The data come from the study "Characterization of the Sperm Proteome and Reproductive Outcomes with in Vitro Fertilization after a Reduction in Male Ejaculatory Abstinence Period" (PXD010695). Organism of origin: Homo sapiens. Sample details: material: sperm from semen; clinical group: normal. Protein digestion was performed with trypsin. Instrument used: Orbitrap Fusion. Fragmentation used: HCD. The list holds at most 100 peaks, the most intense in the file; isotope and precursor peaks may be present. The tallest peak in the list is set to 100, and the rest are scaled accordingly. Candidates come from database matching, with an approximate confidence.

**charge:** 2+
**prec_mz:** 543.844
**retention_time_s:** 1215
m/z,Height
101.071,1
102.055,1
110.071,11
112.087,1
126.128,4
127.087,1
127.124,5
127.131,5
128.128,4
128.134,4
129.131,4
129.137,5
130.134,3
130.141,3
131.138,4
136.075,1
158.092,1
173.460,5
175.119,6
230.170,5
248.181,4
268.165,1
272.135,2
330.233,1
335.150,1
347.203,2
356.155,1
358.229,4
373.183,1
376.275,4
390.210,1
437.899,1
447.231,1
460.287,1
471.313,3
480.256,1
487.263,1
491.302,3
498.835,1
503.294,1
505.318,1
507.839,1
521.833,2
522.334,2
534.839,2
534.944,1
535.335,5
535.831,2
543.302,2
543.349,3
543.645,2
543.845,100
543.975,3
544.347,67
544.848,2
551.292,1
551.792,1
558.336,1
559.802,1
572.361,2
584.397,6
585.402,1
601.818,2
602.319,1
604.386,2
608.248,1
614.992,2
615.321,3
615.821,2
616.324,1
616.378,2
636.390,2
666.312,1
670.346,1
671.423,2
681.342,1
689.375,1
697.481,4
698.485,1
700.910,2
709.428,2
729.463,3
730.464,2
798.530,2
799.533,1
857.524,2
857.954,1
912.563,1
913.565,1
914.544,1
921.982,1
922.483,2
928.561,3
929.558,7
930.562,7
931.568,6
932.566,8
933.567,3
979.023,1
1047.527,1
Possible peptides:
1) [TMT6plex]-QLILTNR	0.99
Monoisotopic mass: 1085.6760 Da
Cleavages seen: 6 of 6
Source protein: Deleted in lung and esophageal cancer protein 1 (DLEC1, Q9Y238)
Observed mass: 1085.673 Da
Order taken from the database: none
Assignments: 543.845 -> p^2, 544.347 -> p^2 13C, 584.397 -> b3, 175.119 -> y1, 230.170 -> whole tag, 535.335 -> p-NH3^2, 127.131 -> tag reporter, 129.137 -> tag reporter, 127.124 -> tag reporter, 128.134 -> tag reporter, 697.481 -> b4, 131.138 -> tag reporter, 126.128 -> tag reporter, 128.128 -> tag reporter, 358.229 -> b1, 129.131 -> tag reporter, 471.313 -> b2, 130.141 -> tag reporter, 130.134 -> tag reporter, 729.463 -> y6, 544.848 -> p^2 13C2, 535.831 -> p-NH3^2 13C, 534.839 -> p-H2O^2, 798.530 -> b5, 616.378 -> y5, 730.464 -> y6 13C, 272.135 -> y2-NH3, 698.485 -> b4 13C, 503.294 -> y4, 585.402 -> b3 13C, 373.183 -> y3-NH3, 158.092 -> y1-NH3, 330.233 -> a1, 101.071 -> imm(Q), 390.210 -> y3, 799.533 -> b5 13C, 112.087 -> imm(R-NH3)